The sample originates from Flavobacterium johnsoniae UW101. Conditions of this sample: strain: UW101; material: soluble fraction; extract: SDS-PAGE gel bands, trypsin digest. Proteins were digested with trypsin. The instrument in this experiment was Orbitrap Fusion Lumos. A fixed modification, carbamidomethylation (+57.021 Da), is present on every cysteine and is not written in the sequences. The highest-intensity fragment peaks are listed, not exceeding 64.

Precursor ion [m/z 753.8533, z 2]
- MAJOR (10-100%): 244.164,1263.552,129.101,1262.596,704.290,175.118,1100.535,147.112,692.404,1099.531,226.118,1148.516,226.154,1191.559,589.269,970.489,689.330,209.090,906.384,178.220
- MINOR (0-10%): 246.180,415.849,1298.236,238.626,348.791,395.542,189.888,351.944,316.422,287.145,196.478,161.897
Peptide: (+26.02)-RYQDDTTIEDPK (moderate, 70%) / something else (very low, 30%)
Explained peaks: 147.11 -> y(1)+ | 244.16 -> y(2)+ | 589.27 -> b(4)+ | 704.29 -> b(5)+ | 906.38 -> b(7)+ | 1148.52 -> b(9)+ | 1263.55 -> b(10)+ | 129.10 -> y(1)-H2O+ | 226.15 -> y(2)-H2O+